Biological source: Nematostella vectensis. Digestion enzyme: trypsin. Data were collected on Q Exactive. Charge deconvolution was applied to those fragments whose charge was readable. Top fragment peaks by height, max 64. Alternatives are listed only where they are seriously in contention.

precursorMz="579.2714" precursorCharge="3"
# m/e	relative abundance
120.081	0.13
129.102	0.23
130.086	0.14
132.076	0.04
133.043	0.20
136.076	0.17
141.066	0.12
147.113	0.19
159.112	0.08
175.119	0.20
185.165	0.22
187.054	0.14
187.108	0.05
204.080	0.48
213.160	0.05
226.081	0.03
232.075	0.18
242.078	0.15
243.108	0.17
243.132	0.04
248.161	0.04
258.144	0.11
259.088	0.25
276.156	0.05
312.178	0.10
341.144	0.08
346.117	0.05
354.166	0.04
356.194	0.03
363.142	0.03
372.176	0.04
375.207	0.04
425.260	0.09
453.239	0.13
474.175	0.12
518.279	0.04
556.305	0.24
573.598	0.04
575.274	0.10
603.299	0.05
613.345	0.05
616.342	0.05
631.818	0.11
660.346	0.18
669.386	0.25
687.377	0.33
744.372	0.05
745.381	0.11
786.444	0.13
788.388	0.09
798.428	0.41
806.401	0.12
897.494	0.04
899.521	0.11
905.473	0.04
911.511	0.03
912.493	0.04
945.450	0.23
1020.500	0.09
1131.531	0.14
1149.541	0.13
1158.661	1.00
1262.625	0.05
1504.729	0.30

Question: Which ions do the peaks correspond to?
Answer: 147.113 y1; 276.156 y2; 518.279 y4; 806.401 y6; 905.473 y7; 453.239 y7²⁺; 1020.500 y8; 1149.541 y9; 575.274 y9²⁺; 1262.625 y10; 631.818 y10²⁺; 1504.729 y12; 788.388 y13²⁺; 232.075 b2; 346.117 b3; 474.175 b4; 129.102 y1-H2O; 130.086 y1-NH3; 258.144 y2-H2O; 1131.531 y9-H2O; 133.043 a1; 204.080 a2; 573.598 precursor-NH3³⁺; 354.166 internal EIE-H2O; 356.194 internal NQI; 372.176 internal EIE

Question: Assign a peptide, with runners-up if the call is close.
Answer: C[Carbamidomethyl]ANQIEDVC[Carbamidomethyl]KEIEK (high, 99%)

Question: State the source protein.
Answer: Dynamin N-terminal domain-containing protein (NEMVEDRAFT_v1g171246, A7SJH7), residues 263 to 276.